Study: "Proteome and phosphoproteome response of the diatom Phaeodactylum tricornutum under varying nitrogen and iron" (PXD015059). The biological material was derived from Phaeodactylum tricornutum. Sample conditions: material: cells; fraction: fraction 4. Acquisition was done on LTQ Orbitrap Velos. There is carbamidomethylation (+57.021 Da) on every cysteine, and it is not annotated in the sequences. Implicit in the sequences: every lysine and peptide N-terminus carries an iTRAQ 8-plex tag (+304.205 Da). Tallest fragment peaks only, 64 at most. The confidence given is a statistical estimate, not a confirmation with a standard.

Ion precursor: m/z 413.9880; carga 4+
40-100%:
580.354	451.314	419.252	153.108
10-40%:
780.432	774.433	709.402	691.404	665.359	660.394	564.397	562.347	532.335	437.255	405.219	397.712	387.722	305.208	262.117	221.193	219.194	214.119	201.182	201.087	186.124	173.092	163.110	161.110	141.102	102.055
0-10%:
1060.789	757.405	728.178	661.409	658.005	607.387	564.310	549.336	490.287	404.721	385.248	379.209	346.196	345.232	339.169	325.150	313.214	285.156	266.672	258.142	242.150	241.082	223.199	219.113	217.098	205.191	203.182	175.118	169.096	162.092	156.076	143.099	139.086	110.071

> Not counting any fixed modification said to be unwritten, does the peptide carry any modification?
None to report.

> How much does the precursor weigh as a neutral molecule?
1651.923 Da = 4 × (m/z − 1.00728).

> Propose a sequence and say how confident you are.
NLQNVAEEK
How sure: 99%

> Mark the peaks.
102.06 [imm. E], 285.16 [NVA internal], 305.21 [whole tag], 346.20 [y3-H2O++], 419.25 [b1], 451.31 [y1], 532.34 [b2], 562.35 [y2-H2O], 580.35 [y2], 660.39 [b3], 709.40 [y3], 757.41 [b4-NH3], 774.43 [b4], 780.43 [y4]

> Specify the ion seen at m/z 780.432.
The signal at m/z 780.432 corresponds to y4, namely the last 4 residues (AEEK), charge 1+.

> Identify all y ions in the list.
y1, y2, y3 and y4.